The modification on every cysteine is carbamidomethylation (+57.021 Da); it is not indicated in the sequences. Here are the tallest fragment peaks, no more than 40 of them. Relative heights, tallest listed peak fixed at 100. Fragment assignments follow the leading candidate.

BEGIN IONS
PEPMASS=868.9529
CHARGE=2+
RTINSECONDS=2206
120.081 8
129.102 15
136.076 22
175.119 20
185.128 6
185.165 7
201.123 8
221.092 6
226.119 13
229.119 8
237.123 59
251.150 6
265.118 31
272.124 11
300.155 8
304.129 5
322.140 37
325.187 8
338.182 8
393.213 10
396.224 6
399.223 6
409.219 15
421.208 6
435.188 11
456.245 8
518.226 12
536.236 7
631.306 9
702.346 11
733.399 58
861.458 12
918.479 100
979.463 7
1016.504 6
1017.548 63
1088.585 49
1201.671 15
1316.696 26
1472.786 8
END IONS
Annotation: y1 +R at 175.119; y2 +Y at 338.182; y3 +A at 409.219; y6 +PQV at 733.399; y7 +Q at 861.458; y8 +G at 918.479; y9 +V at 1017.548; y10 +A at 1088.585; y11 +L at 1201.671; y12 +D at 1316.696; y14 +GV at 1472.786; b2 +TY at 265.118; b3 +G at 322.140; b4 +V at 421.208; b5 +D at 536.236; b3-H2O at 304.129; b5-H2O at 518.226; b6-H2O at 631.306; b7-H2O at 702.346; a2 at 237.123; a4 at 393.213; internal LA at 185.128; internal DL-CO at 201.123; internal YG at 221.092; internal QP at 226.119; internal DL at 229.119; internal GVD at 272.124; internal DLA at 300.155; internal PQV at 325.187; internal PQVA at 396.224; internal VDLA at 399.223; internal YGVD at 435.188; Imm-Y at 136.076
Proposed sequence: TYGVDLAVGQPQVAYR - 0.99
Chemical formula: C78H121N21O24
Precursor error: +1.1 ppm
Share of listed intensity explained: 92%
Bond coverage: 12 of 15
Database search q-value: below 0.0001
From protein: Elongation factor G (fusA, B6ENH1)
Position in protein: 465-480
Residues whose order the peaks leave open: T1-Y2, P11-V13

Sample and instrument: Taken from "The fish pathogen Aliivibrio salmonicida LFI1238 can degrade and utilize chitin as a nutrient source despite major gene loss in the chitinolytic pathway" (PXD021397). Organism(s): Aliivibrio salmonicida LFI1238. Sample conditions: strain: LFI1238; medium: minimal medium with 1% beta-chitin as sole carbon source; time: mid-exponential phase. The digest was prepared with trypsin. The instrument in this experiment was Q Exactive; ions were fragmented by HCD.